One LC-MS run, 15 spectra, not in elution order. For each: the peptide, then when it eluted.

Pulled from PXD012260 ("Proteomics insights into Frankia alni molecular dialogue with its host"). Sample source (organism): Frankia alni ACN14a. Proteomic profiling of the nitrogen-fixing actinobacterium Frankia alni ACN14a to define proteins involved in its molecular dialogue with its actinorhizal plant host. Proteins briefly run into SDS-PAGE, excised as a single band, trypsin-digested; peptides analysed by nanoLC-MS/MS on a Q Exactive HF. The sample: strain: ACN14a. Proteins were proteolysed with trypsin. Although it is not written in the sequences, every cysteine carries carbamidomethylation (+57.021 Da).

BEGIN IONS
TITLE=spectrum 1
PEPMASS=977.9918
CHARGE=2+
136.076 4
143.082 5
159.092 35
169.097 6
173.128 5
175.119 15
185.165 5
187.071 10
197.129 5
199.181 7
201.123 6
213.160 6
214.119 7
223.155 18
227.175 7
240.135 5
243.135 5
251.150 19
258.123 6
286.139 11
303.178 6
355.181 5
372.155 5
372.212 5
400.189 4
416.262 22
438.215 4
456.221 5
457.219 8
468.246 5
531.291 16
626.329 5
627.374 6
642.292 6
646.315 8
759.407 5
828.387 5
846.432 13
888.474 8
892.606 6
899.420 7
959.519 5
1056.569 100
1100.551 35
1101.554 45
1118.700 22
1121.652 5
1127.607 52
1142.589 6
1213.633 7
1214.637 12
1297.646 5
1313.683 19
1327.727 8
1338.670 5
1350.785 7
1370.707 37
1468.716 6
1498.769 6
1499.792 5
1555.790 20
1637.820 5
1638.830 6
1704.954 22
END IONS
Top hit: AAAWGQGWAPLSIDDLGAR (prob. 0.99)
Ion assignments:
* 143.082 = b2
* 159.092 = imm W
* 169.097 = AP internal
* 173.128 = LS-CO internal
* 175.119 = y1
* 201.123 = LS internal
* 214.119 = b3
* 258.123 = AW internal
* 286.139 = DLG internal
* 303.178 = y3
* 416.262 = y4
* 457.219 = b5
* 531.291 = y5
* 646.315 = y6
* 759.407 = y7
* 828.387 = b8
* 846.432 = y8
* 899.420 = b9
* 959.519 = y9
* 1056.569 = y10
* 1127.607 = y11
* 1313.683 = y12
* 1370.707 = y13
* 1498.769 = y14
* 1555.790 = y15
Probably mixed in: VILETALLPDANIIAACR [z=2] - b2 213.160, b6 627.374, y8 888.474, y10 1100.551, y11 1213.633
RT: 57.8 min

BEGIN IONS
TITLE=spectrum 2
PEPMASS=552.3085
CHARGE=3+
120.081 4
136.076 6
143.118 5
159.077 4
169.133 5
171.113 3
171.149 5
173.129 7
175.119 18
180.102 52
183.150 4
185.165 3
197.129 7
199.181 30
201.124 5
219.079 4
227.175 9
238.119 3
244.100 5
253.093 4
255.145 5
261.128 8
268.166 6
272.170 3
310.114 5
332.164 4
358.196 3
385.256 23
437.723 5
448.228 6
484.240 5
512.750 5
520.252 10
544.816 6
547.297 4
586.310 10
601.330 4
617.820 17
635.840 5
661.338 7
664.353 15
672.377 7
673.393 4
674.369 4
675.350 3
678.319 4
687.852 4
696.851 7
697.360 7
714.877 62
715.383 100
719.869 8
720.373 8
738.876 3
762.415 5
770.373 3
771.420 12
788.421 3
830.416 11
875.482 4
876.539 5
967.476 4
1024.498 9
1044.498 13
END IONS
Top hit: LLTGVAVRDETDLPR (prob. 0.99)
Ion assignments:
* 175.119 = y1
* 199.181 = a2
* 227.175 = b2
* 255.145 = y2-NH3
* 272.170 = y2
* 385.256 = y3
* 586.310 = y10^2+
* 601.330 = y5
* 635.840 = b12^2+
* 664.353 = y12^2+
* 714.877 = y13^2+
* 715.383 = y13^2+ isotope
* 762.415 = y14-H2O^2+
* 771.420 = y14^2+
Probably mixed in: LM[Oxidation]ASPLGHDPAVWSR [z=3] - b2 261.128, b3 332.164, y3 448.228, y4 547.297, y7 830.416, y8 967.476, y9 1024.498
RT: 38.7 min

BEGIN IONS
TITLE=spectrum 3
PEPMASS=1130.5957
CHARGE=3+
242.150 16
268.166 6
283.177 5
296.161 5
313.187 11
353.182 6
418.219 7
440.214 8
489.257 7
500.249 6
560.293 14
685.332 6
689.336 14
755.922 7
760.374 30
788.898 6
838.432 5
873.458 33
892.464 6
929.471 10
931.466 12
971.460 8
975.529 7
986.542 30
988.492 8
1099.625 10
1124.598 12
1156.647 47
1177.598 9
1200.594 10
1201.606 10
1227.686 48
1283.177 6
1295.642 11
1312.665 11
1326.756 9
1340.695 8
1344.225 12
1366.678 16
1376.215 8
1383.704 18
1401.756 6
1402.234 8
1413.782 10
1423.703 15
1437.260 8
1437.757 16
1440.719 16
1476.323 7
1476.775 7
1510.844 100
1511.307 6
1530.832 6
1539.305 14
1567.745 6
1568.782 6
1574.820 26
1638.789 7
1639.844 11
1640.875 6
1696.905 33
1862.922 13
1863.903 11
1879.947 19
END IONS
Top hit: QLAGFADERPAGVAGPGVGEPSVAGLLLAEAAGWR (prob. 0.99)
Ion assignments:
* 242.150 = b2
* 296.161 = b3-NH3
* 313.187 = b3
* 353.182 = b4-NH3
* 418.219 = y3
* 440.214 = PGVGE internal
* 489.257 = y4
* 500.249 = b5-NH3
* 560.293 = y5
* 685.332 = b7-H2O
* 689.336 = y6
* 755.922 = y15^2+
* 760.374 = y7
* 788.898 = b17-H2O^2+
* 838.432 = b18-H2O^2+
* 873.458 = y8
* 931.466 = b20-H2O^2+
* 971.460 = b9-NH3
* 975.529 = y20^2+
* 986.542 = y9
* 988.492 = b9
* 1099.625 = y10
* 1124.598 = p-H2O^3+
* 1156.647 = y11
* 1227.686 = y12
* 1295.642 = b13-NH3
* 1312.665 = b13
* 1326.756 = y13
* 1344.225 = y28^2+
* 1366.678 = b14-NH3
* 1383.704 = b14
* 1413.782 = y14
* 1423.703 = b15-NH3
* 1437.260 = y30^2+
* 1437.757 = y30^2+ isotope
* 1440.719 = b15
* 1510.844 = y15
* 1539.305 = y32^2+
* 1574.820 = y33^2+
* 1696.905 = y17
* 1862.922 = b20-NH3
* 1879.947 = b20
RT: 59.9 min

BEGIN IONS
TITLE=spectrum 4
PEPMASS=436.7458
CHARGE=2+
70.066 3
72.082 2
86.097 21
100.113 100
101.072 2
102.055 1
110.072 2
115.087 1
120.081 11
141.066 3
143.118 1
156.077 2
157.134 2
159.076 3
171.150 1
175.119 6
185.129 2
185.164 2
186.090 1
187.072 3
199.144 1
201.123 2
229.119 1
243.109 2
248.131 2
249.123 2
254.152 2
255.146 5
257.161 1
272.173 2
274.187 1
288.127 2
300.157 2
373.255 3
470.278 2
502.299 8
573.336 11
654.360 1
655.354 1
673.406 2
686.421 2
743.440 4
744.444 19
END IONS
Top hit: ADLAEVVR (prob. 0.99)
Ion assignments:
* 72.082 = imm V
* 86.097 = imm L/I
* 102.055 = imm E
* 159.076 = a2
* 175.119 = y1
* 187.072 = b2
* 257.161 = y2-NH3
* 274.187 = y2
* 300.157 = b3
* 373.255 = y3
* 502.299 = y4
* 573.336 = y5
* 686.421 = y6
RT: 33.1 min

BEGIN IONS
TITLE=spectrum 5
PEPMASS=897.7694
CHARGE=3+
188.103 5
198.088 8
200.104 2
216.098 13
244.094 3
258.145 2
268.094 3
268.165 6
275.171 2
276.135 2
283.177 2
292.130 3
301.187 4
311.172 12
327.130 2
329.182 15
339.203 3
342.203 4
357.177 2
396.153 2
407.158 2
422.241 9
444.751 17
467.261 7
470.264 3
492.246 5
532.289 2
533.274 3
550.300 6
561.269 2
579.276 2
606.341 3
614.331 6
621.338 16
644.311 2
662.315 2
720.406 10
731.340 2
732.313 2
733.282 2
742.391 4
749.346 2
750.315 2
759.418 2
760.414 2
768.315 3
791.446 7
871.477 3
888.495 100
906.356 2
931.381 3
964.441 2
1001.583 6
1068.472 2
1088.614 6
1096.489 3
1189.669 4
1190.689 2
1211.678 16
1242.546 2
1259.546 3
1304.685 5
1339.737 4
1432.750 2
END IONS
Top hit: NTIYSTSGSANYQDTSIPAVAQFQK (prob. 0.99)
Ion assignments:
* 188.103 = a2
* 198.088 = b2-H2O
* 200.104 = AQ internal
* 216.098 = b2
* 244.094 = QD internal
* 258.145 = y2-NH3
* 268.165 = PAV internal
* 275.171 = y2
* 276.135 = QF internal
* 292.130 = YQ internal
* 301.187 = a3
* 311.172 = y5^2+
* 329.182 = b3
* 339.203 = PAVA internal
* 407.158 = YQD internal
* 422.241 = y3
* 444.751 = y8^2+
* 467.261 = PAVAQ internal
* 492.246 = b4
* 532.289 = y4-H2O
* 533.274 = y4-NH3
* 550.300 = y4
* 561.269 = b5-H2O
* 579.276 = b5
* 614.331 = PAVAQF internal
* 621.338 = y5
* 662.315 = b6-H2O
* 720.406 = y6
* 749.346 = b7-H2O
* 791.446 = y7
* 871.477 = y8-NH3
* 888.495 = y8
* 964.441 = b10-H2O
* 1001.583 = y9
* 1088.614 = y10
* 1096.489 = b11
* 1189.669 = y11
* 1259.546 = b12
* 1304.685 = y12
* 1432.750 = y13
RT: 50.7 min

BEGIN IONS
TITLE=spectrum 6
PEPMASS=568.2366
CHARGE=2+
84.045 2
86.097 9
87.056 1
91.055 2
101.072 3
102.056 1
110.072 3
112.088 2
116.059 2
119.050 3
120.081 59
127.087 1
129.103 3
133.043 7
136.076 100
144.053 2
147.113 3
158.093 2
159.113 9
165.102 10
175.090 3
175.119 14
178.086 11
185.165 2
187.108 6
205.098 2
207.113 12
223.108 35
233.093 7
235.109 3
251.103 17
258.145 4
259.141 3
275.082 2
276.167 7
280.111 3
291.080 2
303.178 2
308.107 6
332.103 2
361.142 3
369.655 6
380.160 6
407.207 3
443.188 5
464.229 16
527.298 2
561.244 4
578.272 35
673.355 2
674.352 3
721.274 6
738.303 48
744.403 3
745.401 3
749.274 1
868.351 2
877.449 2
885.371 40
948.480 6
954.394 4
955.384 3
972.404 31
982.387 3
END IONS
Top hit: YSFCNGMTR (prob. 0.99)
Ion assignments:
* 87.056 = imm N
* 112.088 = imm R-NH3
* 120.081 = imm F
* 133.043 = imm C(cam)
* 136.076 = imm Y
* 158.093 = y1-NH3
* 175.119 = y1
* 207.113 = SF-CO internal
* 223.108 = a2
* 233.093 = b2-H2O
* 235.109 = SF internal
* 251.103 = b2
* 259.141 = y2-NH3
* 275.082 = CN internal
* 276.167 = y2
* 280.111 = FC-CO internal
* 308.107 = FC internal
* 332.103 = CNG internal
* 361.142 = y6-NH3^2+
* 369.655 = y6^2+
* 380.160 = b3-H2O
* 407.207 = y3
* 443.188 = y7^2+
* 464.229 = y4
* 561.244 = y5-NH3
* 578.272 = y5
* 721.274 = y6-NH3
* 738.303 = y6
* 868.351 = y7-NH3
* 885.371 = y7
* 954.394 = y8-H2O
* 955.384 = y8-NH3
* 972.404 = y8
RT: 31.2 min

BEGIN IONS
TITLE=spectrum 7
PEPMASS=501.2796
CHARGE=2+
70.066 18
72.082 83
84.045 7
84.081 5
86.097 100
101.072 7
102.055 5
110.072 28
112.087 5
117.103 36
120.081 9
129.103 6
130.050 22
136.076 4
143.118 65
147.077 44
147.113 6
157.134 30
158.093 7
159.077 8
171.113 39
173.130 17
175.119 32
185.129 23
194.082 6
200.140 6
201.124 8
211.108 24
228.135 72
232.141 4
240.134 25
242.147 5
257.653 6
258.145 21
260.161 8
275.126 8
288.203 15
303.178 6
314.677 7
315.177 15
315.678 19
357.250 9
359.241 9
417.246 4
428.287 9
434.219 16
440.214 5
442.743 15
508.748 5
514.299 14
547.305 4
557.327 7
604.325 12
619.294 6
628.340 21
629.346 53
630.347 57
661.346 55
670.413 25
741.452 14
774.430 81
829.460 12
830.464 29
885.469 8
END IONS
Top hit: VQLGGIMAGR (prob. 0.99)
Ion assignments:
* 72.082 = imm V
* 84.045 = imm Q-NH3
* 86.097 = imm L/I
* 101.072 = imm Q
* 112.087 = imm R-NH3
* 158.093 = y1-NH3
* 175.119 = y1
* 200.140 = a2
* 211.108 = b2-NH3
* 228.135 = b2
* 232.141 = y2
* 303.178 = y3
* 434.219 = y4
* 547.305 = y5
* 604.325 = y6
* 661.346 = y7
* 774.430 = y8
* 885.469 = y9-NH3
RT: 39.3 min

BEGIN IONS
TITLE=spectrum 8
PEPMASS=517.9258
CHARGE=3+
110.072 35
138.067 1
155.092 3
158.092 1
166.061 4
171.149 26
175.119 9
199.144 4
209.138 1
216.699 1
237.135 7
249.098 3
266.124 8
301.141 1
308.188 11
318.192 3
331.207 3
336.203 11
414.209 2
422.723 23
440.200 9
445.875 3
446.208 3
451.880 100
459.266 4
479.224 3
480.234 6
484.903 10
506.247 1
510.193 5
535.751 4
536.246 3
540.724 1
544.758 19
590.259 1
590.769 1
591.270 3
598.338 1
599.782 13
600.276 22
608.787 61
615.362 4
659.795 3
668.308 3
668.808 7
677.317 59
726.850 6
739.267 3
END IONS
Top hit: VVHQEDNDRQGVR (prob. 0.99)
Ion assignments:
* 110.072 = imm H
* 158.092 = y1-NH3
* 171.149 = a2
* 175.119 = y1
* 199.144 = b2
* 209.138 = VH-CO internal
* 237.135 = VH internal
* 266.124 = HQ internal
* 308.188 = y5^2+
* 318.192 = b3-H2O
* 331.207 = y3
* 336.203 = b3
* 414.209 = y7-NH3^2+
* 422.723 = y7^2+
* 451.880 = y11^3+
* 459.266 = y4
* 480.234 = y8^2+
* 484.903 = y12^3+
* 510.193 = HQED internal
* 535.751 = y9-H2O^2+
* 536.246 = y9-NH3^2+
* 544.758 = y9^2+
* 598.338 = y5-NH3
* 599.782 = y10-H2O^2+
* 600.276 = y10-NH3^2+
* 608.787 = y10^2+
* 615.362 = y5
* 668.308 = y11-H2O^2+
* 668.808 = y11-NH3^2+
* 677.317 = y11^2+
* 726.850 = y12^2+
RT: 4.9 min

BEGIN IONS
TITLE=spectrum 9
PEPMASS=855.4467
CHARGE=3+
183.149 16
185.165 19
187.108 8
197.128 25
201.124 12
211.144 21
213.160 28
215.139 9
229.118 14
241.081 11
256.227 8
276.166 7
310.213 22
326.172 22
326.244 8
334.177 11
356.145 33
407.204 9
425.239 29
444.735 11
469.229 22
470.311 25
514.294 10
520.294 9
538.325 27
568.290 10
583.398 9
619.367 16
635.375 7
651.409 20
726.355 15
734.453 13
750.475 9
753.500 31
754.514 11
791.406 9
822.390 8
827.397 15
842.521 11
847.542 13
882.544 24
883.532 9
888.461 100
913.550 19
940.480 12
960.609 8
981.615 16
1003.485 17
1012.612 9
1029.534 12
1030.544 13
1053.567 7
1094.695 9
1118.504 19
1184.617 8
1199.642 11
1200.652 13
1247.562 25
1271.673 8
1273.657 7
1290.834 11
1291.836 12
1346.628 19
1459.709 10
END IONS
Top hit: [Acetyl]-SEPLVPVEVLLVEDDPGDVLMTR (prob. 0.99)
Ion assignments:
* 241.081 = b2-H2O
* 276.166 = y2
* 310.213 = PLV internal
* 326.172 = PVE internal
* 326.244 = VLL internal
* 356.145 = b3
* 407.204 = y3
* 425.239 = VPVE internal
* 444.735 = y8^2+
* 469.229 = b4
* 520.294 = y4
* 538.325 = PVEVL internal
* 568.290 = b5
* 619.367 = y5
* 635.375 = PLVPVE internal
* 651.409 = PVEVLL internal
* 791.406 = y7
* 888.461 = y8
* 1003.485 = y9
* 1118.504 = y10
* 1247.562 = y11
* 1346.628 = y12
* 1459.709 = y13
Probably mixed in: VLTPAEASAEADIIMLLTPDTTHR [z=3] - b2 213.160, y6 726.355, y7 827.397, y8 940.480, y9 1053.567
RT: 60.4 min

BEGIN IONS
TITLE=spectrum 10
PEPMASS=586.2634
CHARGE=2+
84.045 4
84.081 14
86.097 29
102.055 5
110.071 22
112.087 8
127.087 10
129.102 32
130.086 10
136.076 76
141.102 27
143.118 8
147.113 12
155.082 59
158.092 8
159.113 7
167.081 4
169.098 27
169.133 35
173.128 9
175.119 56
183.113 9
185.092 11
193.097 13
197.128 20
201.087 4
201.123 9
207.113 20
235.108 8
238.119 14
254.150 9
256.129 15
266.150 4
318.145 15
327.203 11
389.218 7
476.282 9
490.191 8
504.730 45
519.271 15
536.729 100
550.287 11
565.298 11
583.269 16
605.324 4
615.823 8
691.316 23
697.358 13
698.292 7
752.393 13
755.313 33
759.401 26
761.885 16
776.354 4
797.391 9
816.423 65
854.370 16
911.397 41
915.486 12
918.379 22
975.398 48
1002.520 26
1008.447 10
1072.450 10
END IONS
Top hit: VPGYGDNM[Oxidation]FR (prob. 0.99)
Ion assignments:
* 112.087 = imm R-NH3
* 136.076 = imm Y
* 158.092 = y1-NH3
* 169.133 = a2
* 175.119 = y1
* 197.128 = b2
* 254.150 = b3
* 318.145 = PGY internal
* 490.191 = PGYGD internal
* 504.730 = y9-CH4SO^2+
* 519.271 = y4-CH4SO
* 536.729 = y9^2+
* 583.269 = y4
* 691.316 = y6-CH4SO
* 698.292 = y5
* 755.313 = y6
* 911.397 = y8-CH4SO
* 918.379 = y7
* 975.398 = y8
* 1008.447 = y9-CH4SO
* 1072.450 = y9
RT: 29.9 min

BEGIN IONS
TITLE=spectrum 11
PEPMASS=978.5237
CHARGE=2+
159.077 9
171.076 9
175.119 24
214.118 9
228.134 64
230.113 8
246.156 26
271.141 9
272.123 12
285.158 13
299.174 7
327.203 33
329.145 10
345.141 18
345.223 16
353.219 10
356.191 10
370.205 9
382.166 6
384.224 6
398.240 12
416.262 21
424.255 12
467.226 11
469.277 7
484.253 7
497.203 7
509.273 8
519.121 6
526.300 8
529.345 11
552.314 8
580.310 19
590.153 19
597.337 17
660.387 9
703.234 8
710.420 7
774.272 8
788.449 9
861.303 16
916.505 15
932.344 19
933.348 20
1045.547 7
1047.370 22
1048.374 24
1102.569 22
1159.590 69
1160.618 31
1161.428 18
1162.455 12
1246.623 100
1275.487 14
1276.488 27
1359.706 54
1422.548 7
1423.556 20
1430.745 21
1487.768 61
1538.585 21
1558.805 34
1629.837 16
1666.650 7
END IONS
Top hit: LNVAAGALSGGEQQMLAVAR (prob. 0.99)
Ion assignments:
* 175.119 = y1
* 214.118 = NV internal
* 228.134 = b2
* 246.156 = y2
* 271.141 = AAGA internal
* 285.158 = NVA internal
* 299.174 = VAAG internal
* 327.203 = b3
* 345.223 = y3
* 356.191 = NVAA internal
* 398.240 = b4
* 416.262 = y4
* 469.277 = b5
* 509.273 = b6-NH3
* 526.300 = b6
* 529.345 = y5
* 580.310 = b7-NH3
* 597.337 = b7
* 660.387 = y6
* 710.420 = b8
* 788.449 = y7
* 916.505 = y8
* 1045.547 = y9
* 1102.569 = y10
* 1159.590 = y11
* 1246.623 = y12
* 1359.706 = y13
* 1430.745 = y14
* 1487.768 = y15
* 1558.805 = y16
* 1629.837 = y17
RT: 53.0 min

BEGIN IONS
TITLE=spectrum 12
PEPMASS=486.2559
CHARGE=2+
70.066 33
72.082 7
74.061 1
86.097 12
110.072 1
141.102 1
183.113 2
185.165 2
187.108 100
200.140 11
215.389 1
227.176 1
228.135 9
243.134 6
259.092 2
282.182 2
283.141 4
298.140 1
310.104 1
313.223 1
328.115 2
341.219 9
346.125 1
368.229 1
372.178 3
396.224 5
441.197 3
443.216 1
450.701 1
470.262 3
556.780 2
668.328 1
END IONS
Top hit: NLLEESVPA (prob. 0.99)
Ion assignments:
* 70.066 = imm P
* 72.082 = imm V
* 86.097 = imm L/I
* 187.108 = y2
* 200.140 = a2
* 227.176 = LL internal
* 228.135 = b2
* 243.134 = LE internal
* 259.092 = EE internal
* 313.223 = a3
* 328.115 = EES-H2O internal
* 341.219 = b3
* 346.125 = EES internal
* 372.178 = LEE internal
* 470.262 = b4
* 668.328 = b6-H2O
RT: 50.8 min

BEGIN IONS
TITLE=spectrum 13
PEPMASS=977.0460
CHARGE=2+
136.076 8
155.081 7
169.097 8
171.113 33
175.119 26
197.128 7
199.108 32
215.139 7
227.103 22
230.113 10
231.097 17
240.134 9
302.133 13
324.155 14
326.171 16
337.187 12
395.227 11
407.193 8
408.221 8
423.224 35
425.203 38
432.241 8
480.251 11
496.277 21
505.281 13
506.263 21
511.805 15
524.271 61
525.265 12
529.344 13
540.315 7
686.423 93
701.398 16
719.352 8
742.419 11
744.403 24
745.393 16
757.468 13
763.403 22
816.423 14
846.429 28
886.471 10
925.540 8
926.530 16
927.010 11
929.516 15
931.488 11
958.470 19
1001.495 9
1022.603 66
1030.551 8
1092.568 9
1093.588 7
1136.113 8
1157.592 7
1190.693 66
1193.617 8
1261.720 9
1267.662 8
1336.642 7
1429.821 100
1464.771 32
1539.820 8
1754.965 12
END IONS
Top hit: TPPEVPAAPAPPAAPPVFVK (prob. 0.99)
Ion assignments:
* 169.097 = PA internal
* 171.113 = a2
* 197.128 = VP internal
* 199.108 = b2
* 227.103 = PE internal
* 240.134 = PAA internal
* 324.155 = PPE internal
* 326.171 = PEV internal
* 337.187 = PAAP internal
* 407.193 = b4-H2O
* 423.224 = PPEV internal
* 425.203 = b4
* 496.277 = a5
* 506.263 = b5-H2O
* 511.805 = y10^2+
* 524.271 = b5
* 540.315 = PPVFV internal
* 686.423 = y6
* 745.393 = b8-H2O
* 757.468 = y7
* 763.403 = b8
* 926.530 = y19^2+
* 931.488 = b10
* 1022.603 = y10
* 1190.693 = y12
* 1261.720 = y13
* 1267.662 = b14
* 1429.821 = y15
RT: 52.1 min

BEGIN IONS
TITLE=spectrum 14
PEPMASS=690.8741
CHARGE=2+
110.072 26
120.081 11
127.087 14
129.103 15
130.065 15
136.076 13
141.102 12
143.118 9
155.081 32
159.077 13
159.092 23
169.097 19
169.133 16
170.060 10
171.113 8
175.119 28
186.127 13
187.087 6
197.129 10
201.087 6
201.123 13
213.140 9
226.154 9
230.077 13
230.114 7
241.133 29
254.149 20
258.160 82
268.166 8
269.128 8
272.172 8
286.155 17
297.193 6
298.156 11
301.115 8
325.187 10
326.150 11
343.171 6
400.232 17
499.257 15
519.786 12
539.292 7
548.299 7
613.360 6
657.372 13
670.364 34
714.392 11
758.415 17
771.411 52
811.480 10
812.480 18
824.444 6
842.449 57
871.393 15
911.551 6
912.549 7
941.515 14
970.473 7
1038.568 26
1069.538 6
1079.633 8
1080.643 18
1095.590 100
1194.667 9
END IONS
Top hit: WVGPVATGNVGPAR (prob. 0.99)
Ion assignments:
* 127.087 = GP-CO internal
* 141.102 = PA-CO internal
* 143.118 = VA-CO internal
* 155.081 = GP internal
* 159.077 = TG internal
* 159.092 = imm W
* 169.097 = PA internal
* 169.133 = PV-CO internal
* 171.113 = VA internal
* 175.119 = y1
* 197.129 = PV internal
* 230.114 = ATG internal
* 254.149 = VGP internal
* 258.160 = a2
* 268.166 = PVA internal
* 286.155 = b2
* 325.187 = GPVA internal
* 400.232 = y4
* 519.786 = y11^2+
* 539.292 = b5
* 548.299 = y12^2+
* 670.364 = y7
* 771.411 = y8
* 824.444 = y9-H2O
* 842.449 = y9
* 941.515 = y10
* 1038.568 = y11
* 1095.590 = y12
* 1194.667 = y13
RT: 38.8 min

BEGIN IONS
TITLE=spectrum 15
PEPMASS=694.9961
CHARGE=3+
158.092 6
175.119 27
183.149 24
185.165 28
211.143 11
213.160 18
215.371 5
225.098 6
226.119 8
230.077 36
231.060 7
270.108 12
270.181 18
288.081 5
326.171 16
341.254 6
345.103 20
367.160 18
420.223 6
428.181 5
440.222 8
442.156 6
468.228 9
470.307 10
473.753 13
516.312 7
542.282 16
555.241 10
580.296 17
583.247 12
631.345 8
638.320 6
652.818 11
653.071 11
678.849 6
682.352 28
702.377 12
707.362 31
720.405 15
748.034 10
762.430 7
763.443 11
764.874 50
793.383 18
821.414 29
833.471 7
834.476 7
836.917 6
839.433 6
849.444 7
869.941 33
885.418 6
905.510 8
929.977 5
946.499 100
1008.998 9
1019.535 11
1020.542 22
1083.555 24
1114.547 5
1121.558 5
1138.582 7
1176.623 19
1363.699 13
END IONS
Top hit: GGDDPLDGSSVHPESYPVVR (prob. 0.99)
Ion assignments:
* 158.092 = y1-NH3
* 175.119 = y1
* 183.149 = PL-CO internal
* 211.143 = PL internal
* 230.077 = b3
* 231.060 = DD internal
* 288.081 = GDD internal
* 326.171 = DPL internal
* 345.103 = b4
* 442.156 = b5
* 470.307 = y4
* 473.753 = y8^2+
* 542.282 = y9^2+
* 555.241 = b6
* 678.849 = y12^2+
* 707.362 = y13^2+
* 720.405 = y6
* 764.874 = y14^2+
* 821.414 = y15^2+
* 849.444 = y7
* 869.941 = y16^2+
* 946.499 = y8
* 1083.555 = y9
RT: 40.1 min